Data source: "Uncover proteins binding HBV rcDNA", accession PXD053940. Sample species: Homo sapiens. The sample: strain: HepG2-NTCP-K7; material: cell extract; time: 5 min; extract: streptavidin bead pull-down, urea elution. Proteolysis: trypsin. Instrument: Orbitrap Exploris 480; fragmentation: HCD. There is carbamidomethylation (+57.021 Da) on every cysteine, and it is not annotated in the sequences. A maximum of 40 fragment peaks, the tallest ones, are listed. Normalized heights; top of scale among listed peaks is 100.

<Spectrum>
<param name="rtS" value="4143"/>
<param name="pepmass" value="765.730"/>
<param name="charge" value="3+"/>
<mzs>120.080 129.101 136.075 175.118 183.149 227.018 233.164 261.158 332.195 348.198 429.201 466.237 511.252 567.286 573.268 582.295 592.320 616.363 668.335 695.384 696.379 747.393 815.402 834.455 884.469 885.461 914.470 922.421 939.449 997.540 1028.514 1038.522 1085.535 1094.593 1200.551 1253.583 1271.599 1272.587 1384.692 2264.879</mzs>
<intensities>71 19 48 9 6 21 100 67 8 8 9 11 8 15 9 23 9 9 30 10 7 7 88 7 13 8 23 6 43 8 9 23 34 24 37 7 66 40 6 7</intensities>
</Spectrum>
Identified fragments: y2 (261.158), imm Y (136.075), b8 (939.449), y9 (1094.593), b9 (1038.522), b5 (582.295), y1-H2O (129.101), y7 (884.469), b6 (695.384), y5 (616.363), b6^2+ (348.198), b4 (511.252), y8 (997.540), y6 (747.393), b8-NH3 (922.421)
Peptide: (+43.01)-RDPVALEDVYPIHMILENK
How sure: tentative